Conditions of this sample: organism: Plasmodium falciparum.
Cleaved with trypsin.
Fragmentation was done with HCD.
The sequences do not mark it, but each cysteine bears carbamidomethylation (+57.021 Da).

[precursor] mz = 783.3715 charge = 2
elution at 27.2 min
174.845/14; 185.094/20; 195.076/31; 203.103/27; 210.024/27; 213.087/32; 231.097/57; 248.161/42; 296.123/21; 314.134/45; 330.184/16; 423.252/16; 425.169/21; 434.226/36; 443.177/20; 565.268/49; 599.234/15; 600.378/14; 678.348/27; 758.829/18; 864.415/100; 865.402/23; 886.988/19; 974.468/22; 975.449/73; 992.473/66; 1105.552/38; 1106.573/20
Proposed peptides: {"ETTEIQGEIMGETK": "secure, 99%"}
PTMs: none; Theoretical neutral mass: 1564.7291 Da; Error: -0.4 ppm; Share of listed intensity explained: 70%; Bond coverage: 8 of 13; Observed mass: 1564.728 Da
Matched peaks: [(203.10, "a2"), (213.09, "b2-H2O"), (231.10, "b2"), (248.16, "y2"), (314.13, "b3-H2O"), (434.23, "y4"), (443.18, "b4-H2O"), (565.27, "y5"), (678.35, "y6"), (864.42, "y8"), (974.47, "y9-H2O"), (975.45, "y9-NH3"), (992.47, "y9"), (1105.55, "y10")]